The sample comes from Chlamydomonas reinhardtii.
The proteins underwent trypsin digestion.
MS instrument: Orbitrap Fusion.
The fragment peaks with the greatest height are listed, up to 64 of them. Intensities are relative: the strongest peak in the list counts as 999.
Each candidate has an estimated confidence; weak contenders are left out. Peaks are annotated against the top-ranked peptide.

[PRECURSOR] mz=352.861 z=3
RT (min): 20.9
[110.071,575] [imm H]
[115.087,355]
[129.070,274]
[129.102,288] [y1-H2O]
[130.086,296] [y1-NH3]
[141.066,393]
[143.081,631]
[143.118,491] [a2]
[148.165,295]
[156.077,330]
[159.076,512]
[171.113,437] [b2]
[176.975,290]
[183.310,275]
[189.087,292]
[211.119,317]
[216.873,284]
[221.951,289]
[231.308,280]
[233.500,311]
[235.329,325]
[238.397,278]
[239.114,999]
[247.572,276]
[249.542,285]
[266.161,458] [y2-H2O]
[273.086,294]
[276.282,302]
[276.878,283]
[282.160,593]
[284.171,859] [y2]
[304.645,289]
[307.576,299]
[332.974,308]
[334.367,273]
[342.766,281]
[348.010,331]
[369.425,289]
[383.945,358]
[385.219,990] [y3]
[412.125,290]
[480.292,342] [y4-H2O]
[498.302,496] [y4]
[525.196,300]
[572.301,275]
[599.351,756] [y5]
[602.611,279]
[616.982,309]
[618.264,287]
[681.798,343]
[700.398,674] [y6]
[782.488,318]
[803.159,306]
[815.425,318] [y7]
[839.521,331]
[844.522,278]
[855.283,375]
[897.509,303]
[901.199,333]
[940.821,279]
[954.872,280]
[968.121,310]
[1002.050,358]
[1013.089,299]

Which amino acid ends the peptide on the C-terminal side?
Lysine, i.e. K.

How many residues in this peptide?
Residues: 10.

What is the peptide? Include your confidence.
#1 VAADTTITHK (99%)

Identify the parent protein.
Peptidyl-prolyl cis-trans isomerase (CHLRE_06g284900v5, A8J282), residues 45 to 54.

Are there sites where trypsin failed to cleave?
It has none.

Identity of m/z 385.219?
The peak at m/z 385.219 belongs to y3, i.e. the last 3 residues (THK), charge 1+.

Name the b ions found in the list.
b2.